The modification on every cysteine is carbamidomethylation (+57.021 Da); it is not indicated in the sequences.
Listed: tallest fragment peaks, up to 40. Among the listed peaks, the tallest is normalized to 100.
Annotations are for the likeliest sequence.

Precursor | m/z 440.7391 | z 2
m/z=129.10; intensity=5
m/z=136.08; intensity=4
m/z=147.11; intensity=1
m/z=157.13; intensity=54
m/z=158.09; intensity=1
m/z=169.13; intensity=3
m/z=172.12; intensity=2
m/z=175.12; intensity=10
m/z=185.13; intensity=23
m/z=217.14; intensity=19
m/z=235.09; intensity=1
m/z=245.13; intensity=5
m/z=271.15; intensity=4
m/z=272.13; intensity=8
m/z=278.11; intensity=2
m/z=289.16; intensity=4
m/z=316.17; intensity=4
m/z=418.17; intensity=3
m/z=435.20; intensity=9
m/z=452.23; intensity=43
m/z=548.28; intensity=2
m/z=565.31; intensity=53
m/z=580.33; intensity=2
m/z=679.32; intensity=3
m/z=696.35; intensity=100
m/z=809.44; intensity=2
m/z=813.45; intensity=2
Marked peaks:
Imm-Y: 136.08
a2: 157.13
y1-NH3: 158.09
y1: 175.12
b2: 185.13
internal LM-CO: 217.14
internal LM: 245.13
y2-NH3: 272.13
internal YN: 278.11
y2: 289.16
b3: 316.17
y3-NH3: 435.20
y3: 452.23
y4-NH3: 548.28
y4: 565.31
y5-NH3: 679.32
y5: 696.35
y6: 809.44
Candidate: ALMIYNR (confidence 99%)
Mass error: -0.0 ppm
Matched intensity: 94%
Cleavages seen: 6 of 6
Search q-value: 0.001
Protein: Nuclear pore complex protein Nup160 (LOC113501404, A0A7E5WC87)
Position in protein: 432-438

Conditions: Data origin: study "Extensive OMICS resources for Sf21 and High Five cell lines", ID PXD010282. The study's record names Spodoptera frugiperda and Trichoplusia ni. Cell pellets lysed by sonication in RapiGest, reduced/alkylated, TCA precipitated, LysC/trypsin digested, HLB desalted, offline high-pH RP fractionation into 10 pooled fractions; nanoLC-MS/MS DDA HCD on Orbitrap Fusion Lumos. Sample conditions: strain: High Five; material: cells; extract: tryptic peptides, high pH reversed-phase prefractionated; method: MaxQuant Andromeda peak list, HCD FTMS. The peptides come from proteins digested with trypsin. Where isotope peaks gave a fragment's charge, it was converted to its singly charged m/z.